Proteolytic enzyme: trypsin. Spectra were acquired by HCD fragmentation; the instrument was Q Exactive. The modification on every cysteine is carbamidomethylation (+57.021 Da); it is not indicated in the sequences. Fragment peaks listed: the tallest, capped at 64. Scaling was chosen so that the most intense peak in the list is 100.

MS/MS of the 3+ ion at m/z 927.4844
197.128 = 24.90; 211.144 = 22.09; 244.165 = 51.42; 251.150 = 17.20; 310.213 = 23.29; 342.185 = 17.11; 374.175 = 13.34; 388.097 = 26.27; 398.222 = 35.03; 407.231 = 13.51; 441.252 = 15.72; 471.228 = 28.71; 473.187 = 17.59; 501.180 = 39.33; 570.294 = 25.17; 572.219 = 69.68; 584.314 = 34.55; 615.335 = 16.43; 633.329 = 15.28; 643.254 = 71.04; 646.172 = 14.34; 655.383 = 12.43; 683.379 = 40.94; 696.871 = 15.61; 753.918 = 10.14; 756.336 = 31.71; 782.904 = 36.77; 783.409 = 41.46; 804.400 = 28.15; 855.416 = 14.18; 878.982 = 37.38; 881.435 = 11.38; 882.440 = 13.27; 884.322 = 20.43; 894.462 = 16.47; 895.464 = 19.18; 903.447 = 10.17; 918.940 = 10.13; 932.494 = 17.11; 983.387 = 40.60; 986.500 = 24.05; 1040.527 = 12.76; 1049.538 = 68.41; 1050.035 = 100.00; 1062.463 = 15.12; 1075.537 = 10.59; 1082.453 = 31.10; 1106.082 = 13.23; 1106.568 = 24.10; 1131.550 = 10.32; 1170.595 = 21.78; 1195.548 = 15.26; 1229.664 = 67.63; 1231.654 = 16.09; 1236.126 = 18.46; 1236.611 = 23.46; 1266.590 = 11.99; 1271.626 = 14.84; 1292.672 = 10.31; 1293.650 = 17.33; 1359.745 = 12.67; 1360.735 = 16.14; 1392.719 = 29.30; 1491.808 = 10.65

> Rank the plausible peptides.
VPLMELPTYTGSVYPTVKPYHYPK
Estimated probability: 99%

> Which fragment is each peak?
1050.04 (y_18 2+ isotope), 1049.54 (y_18 2+), 1229.66 (y_10), 244.17 (y_2), 683.38 (b_6), 584.31 (internal PLMEL), 1392.72 (y_11), 471.23 (internal PLME), 804.40 (y_6), 570.29 (b_5), 197.13 (b_2), 310.21 (b_3), 1170.60 (y_20 2+), 1236.13 (y_21 2+), 342.19 (internal PLM), 932.49 (y_7), 894.46 (y_23 3+), 615.34 (y_10 2+), 441.25 (b_4), 696.87 (y_11 2+), 1271.63 (b_12-H2O), 407.23 (y_3), 374.18 (internal LME), 1106.08 (y_19 2+), 1040.53 (y_18-H2O 2+), 655.38 (a_6), 1491.81 (y_12), 1292.67 (y_22 2+)